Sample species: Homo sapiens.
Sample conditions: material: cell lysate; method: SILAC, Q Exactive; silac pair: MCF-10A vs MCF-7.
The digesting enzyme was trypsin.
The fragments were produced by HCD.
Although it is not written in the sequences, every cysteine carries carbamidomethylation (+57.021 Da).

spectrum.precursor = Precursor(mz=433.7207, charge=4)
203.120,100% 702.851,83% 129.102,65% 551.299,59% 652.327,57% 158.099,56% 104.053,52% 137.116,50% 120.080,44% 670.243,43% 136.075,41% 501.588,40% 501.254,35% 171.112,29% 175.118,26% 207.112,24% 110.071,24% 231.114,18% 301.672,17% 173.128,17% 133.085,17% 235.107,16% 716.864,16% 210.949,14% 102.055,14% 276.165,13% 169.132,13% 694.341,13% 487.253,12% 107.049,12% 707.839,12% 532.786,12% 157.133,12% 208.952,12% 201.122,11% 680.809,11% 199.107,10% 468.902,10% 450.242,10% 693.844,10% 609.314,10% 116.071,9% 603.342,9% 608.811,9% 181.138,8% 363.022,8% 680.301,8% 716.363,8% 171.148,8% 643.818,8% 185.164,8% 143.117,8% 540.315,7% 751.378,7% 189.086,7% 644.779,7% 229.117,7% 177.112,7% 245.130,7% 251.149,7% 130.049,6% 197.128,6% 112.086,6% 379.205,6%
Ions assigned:
mz,ion
175.118,y(1)
379.205,y(3)
450.242,y(4)
487.253,y(8)^2+
551.299,y(9)^2+
608.811,y(10)^2+
652.327,y(11)^2+
702.851,y(12)^2+
468.902,y(12)^3+
751.378,y(13)^2+
501.254,y(13)^3+
231.114,b(2)
643.818,y(11)-17^2+
693.844,y(12)-18^2+
694.341,y(12)-17^2+
203.120,a(2)
169.132,int. VP-28
171.112,int. PT-28
189.086,int. TS
197.128,int. VP
199.107,int. PT
207.112,int. YA-28
235.107,int. YA
104.053,Imm-M
112.086,Imm-R-17
120.080,Imm-F
136.075,Imm-Y
501.588,y(13)^3+ iso1
609.314,y(10)^2+ iso1
Top hit: MVPTSDKGRFYAFGR [near certain]
Theoretical neutral mass: 1730.8563 Da | Precursor mass error: -1.5 ppm | Explained intensity: 58% | Bonds covered: 9 of 14 | Source protein: Elongation factor 2 (EEF2, P13639) | Residues: 401-415 | Organism: Homo sapiens | Stretches of unproven order: M1-V2, G8-Y11, F13-G14